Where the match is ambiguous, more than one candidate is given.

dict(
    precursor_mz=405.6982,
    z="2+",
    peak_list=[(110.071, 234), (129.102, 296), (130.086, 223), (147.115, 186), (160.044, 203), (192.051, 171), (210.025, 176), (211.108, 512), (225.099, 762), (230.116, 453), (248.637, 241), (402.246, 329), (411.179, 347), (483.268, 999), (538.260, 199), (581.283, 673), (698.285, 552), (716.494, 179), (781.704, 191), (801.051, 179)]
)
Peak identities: 230.12 y2, 225.10 b2, 411.18 b3, 581.28 b5, 110.07 imm. H
Assignment: SHWLGPN
Confidence: more likely than not, 80%
Could also be: n/a
Neutral mass: 809.382 Da

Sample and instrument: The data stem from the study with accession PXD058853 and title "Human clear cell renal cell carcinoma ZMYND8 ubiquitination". The sample was prepared from Homo sapiens. Sample details: strain: HEK293T; material: cell lysate immunoprecipitate; genotype: overexpression of tagged ZMYND8, ubiquitin and SPOP. Protease used: trypsin. The spectra were recorded on LTQ Orbitrap Elite. Charge deconvolution was applied to those fragments whose charge was readable.